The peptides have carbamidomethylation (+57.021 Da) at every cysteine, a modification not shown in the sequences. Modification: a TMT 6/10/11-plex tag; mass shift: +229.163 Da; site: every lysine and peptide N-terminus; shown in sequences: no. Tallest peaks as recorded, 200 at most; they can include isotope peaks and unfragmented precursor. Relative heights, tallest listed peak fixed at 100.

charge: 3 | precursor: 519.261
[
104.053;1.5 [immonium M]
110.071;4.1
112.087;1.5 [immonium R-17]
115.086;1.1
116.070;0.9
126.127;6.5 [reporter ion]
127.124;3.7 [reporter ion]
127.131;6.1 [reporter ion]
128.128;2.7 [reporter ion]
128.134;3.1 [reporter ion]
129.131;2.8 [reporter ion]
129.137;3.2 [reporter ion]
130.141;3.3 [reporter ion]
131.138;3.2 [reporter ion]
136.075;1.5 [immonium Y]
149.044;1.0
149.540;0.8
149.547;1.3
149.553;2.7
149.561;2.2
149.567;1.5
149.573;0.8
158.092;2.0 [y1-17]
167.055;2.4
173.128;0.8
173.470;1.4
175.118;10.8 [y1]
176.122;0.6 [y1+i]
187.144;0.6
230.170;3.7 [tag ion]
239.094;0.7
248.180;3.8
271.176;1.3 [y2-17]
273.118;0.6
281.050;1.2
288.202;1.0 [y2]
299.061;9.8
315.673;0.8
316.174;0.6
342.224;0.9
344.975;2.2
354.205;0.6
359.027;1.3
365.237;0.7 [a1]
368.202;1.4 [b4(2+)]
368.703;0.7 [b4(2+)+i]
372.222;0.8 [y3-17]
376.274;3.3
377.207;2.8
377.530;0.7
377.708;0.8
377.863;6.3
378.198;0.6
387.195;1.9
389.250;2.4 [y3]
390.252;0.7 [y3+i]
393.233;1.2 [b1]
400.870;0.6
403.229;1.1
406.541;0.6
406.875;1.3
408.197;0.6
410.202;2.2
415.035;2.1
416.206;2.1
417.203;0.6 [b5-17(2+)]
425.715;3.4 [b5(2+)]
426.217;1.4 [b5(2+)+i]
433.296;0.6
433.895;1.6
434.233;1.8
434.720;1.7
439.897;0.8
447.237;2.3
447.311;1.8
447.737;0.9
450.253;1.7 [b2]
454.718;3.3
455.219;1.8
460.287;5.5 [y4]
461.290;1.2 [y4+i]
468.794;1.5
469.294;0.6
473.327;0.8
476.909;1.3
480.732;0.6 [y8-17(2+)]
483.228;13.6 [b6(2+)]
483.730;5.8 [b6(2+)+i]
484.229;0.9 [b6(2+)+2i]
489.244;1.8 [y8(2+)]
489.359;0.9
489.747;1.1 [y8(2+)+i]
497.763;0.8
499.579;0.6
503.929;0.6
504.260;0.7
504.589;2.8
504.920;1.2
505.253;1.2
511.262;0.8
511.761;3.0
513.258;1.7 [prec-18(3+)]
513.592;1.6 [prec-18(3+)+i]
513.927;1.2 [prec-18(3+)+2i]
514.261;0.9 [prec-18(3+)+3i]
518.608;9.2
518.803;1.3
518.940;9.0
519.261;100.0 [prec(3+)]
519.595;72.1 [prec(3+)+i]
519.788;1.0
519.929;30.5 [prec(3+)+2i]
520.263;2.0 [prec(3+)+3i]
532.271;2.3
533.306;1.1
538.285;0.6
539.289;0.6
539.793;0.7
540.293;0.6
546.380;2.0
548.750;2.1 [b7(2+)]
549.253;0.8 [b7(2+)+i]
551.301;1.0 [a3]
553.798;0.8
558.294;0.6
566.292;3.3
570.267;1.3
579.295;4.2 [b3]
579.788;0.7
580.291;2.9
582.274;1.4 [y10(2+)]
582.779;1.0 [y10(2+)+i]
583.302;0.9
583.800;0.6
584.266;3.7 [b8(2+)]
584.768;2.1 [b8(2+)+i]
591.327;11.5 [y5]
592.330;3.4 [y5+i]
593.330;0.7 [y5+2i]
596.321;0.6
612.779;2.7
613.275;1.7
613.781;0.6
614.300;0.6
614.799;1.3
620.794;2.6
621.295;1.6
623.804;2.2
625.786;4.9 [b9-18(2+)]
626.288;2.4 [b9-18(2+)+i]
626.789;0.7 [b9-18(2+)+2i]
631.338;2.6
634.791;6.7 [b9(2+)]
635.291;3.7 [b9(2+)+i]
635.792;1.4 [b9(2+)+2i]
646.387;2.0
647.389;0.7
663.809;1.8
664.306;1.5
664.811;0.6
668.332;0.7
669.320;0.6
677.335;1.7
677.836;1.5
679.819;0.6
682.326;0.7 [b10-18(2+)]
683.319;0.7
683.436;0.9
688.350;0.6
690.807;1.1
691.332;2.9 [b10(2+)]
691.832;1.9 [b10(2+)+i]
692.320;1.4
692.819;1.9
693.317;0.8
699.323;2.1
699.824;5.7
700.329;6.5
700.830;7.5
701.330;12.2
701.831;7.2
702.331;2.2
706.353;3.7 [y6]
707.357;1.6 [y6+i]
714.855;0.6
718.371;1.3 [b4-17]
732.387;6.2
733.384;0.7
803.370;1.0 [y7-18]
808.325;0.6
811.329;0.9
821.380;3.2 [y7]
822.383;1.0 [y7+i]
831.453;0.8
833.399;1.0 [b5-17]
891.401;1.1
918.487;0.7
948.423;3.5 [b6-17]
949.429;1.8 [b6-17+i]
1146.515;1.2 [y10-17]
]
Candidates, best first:
#1 YGERDDMATLR - 0.99
Modified residues: only the fixed ones; Molecular formula: C62[13C]4H107N18[15N]O22S; Theoretical neutral mass: 1554.7663 Da; Bonds covered: 10 of 10; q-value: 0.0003; Source protein: Eukaryotic translation initiation factor 3 subunit G (TIF35, G0S5V8); Location: 202-212; Taxon: Chaetomium thermophilum; Measured neutral mass: 1554.761 Da

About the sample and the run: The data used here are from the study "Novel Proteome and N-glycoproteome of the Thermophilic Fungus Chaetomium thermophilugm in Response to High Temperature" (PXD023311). Organism: Thermochaetoides thermophila. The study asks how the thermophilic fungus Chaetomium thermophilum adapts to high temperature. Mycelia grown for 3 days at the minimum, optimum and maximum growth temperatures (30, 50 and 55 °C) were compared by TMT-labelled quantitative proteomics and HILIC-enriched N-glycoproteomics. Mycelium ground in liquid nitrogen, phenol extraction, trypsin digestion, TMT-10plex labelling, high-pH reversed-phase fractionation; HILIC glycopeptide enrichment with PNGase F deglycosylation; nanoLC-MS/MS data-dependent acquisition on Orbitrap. Enzymatic digestion was performed using trypsin. Data were collected with HCD fragmentation on Q Exactive Plus.